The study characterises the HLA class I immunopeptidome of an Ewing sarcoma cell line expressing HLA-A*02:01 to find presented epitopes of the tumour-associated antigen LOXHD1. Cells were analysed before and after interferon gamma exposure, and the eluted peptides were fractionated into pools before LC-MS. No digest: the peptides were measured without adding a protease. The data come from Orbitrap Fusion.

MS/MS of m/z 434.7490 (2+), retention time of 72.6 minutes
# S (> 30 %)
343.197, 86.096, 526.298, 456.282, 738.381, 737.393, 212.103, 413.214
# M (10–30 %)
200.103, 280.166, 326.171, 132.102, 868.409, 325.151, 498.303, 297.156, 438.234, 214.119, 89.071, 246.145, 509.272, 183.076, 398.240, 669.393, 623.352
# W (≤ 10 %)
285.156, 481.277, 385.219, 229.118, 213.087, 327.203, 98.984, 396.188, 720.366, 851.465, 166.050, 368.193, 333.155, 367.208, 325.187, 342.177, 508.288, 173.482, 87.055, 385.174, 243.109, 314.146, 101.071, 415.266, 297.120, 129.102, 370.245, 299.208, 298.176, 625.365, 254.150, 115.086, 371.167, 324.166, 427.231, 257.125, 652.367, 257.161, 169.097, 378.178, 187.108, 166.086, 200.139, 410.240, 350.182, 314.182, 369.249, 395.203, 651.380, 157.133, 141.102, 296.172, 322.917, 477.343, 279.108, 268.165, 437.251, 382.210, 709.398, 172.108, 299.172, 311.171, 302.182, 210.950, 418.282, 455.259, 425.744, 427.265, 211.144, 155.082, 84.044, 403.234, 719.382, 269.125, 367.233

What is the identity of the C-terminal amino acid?
L/I, leucine or isoleucine.

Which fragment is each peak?
- Q-NH3 immonium, 84.044
- L/I immonium, 86.096
- N immonium, 87.055
- Q immonium, 101.071
- y1, 132.102
- a2, 172.108
- b2-NH3, 183.076
- b2, 200.103
- internal LP, 211.144
- internal PN, 212.103
- internal GGV, 214.119
- y2-NH3, 229.118
- internal QGG, 243.109
- y2, 246.145
- b3, 257.125
- b4-NH3, 297.120
- b4, 314.146
- y3-H2O, 325.187
- y3-NH3, 326.171
- internal GGVL, 327.203
- internal QGGV, 342.177
- y3, 343.197
- internal GVLP, 367.233
- a5, 385.219
- b5-H2O, 395.203
- b5-NH3, 396.188
- b5, 413.214
- precursor-H2O^2+, 425.744
- y4, 456.282
- a6, 498.303
- b6-H2O, 508.288
- b6-NH3, 509.272
- b6, 526.298
- b7, 623.352
- y7-NH3, 652.367
- y7, 669.393
- a8, 709.398
- b8-H2O, 719.382
- b8-NH3, 720.366
- b8, 737.393

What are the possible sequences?
AQGGVLPNI (confidence 0.99)

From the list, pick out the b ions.
b2, b3, b4, b5, b6, b7 and b8.